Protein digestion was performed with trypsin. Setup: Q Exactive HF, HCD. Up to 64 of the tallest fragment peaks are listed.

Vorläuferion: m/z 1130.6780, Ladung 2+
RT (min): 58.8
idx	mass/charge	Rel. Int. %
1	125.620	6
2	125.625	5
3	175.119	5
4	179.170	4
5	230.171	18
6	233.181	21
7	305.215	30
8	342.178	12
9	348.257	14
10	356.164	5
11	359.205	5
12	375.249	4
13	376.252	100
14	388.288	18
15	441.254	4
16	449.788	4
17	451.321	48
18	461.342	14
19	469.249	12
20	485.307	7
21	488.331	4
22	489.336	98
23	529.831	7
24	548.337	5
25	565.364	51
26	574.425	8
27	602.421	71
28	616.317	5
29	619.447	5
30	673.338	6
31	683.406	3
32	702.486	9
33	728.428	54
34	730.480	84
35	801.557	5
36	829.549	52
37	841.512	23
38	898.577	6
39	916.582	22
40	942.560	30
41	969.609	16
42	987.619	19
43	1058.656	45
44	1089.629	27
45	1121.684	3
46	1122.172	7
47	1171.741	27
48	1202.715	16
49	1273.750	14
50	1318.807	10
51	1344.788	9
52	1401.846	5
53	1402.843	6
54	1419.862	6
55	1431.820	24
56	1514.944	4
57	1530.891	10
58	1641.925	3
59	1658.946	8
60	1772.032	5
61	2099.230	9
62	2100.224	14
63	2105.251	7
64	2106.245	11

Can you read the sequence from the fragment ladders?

Neutral mass 2259.341 Da (precursor m/z 1130.6780, 2+).

Stepping through the y ions from the C-terminus, beginning from water plus a proton (19.018):
y1 451.321: +432.303 = K(+304.21)
y2 565.364: +114.043 = N
y3 728.428: +163.064 = Y
y4 841.512: +113.084 = L/I
y5 942.560: +101.048 = T
y6 1089.629: +147.069 = F
y7 1202.715: +113.086 = L/I
y8 1273.750: +71.035 = A
y9 1344.788: +71.038 = A
y10 1431.820: +87.032 = S
y11 1530.891: +99.071 = V
y12 1658.946: +128.055 = Q
y13 1772.032: +113.086 = L/I
From the last y ion up to MH+: 488.32 = tentatively A + L/I, after taking off the terminal +304.21, order unknown

b series from the N-terminal end, starting value H+ (1.007):
b1 376.252: +375.245 = A with the terminal +304.21
b2 489.336: +113.084 = L/I
b3 602.421: +113.085 = L/I
b4 730.480: +128.059 = Q
b5 829.549: +99.069 = V
b6 916.582: +87.033 = S
b7 987.619: +71.037 = A
b8 1058.656: +71.037 = A
b9 1171.741: +113.085 = L/I
b10 1318.807: +147.066 = F
b11 1419.862: +101.055 = T

Match: [TMTpro]-AIIQVSAALFTLYNK[TMTpro], calculated mass 2259.349 Da. The mass differences alone cannot distinguish L from I.

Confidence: good, 90%
Labelled peaks: {"whole tag": 305.215, "a1": 348.257, "b1": 376.252, "y1": 451.321, "a2": 461.342, "b2": 489.336, "y2-NH3": 548.337, "y2": 565.364, "a3": 574.425, "b3": 602.421, "a4": 702.486, "y3": 728.428, "b4": 730.480, "a5": 801.557, "b5": 829.549, "y4": 841.512, "b6-H2O": 898.577, "b6": 916.582, "y5": 942.560, "b7-H2O": 969.609, "b7": 987.619, "b8": 1058.656, "y6": 1089.629, "prec-H2O 2+": 1121.684, "prec-NH3 2+": 1122.172, "b9": 1171.741, "y7": 1202.715, "y8": 1273.750, "b10": 1318.807, "y9": 1344.788, "b11-H2O": 1401.846, "b11-NH3": 1402.843, "b11": 1419.862, "y10": 1431.820, "y11": 1530.891, "y12-NH3": 1641.925, "y12": 1658.946, "y13": 1772.032}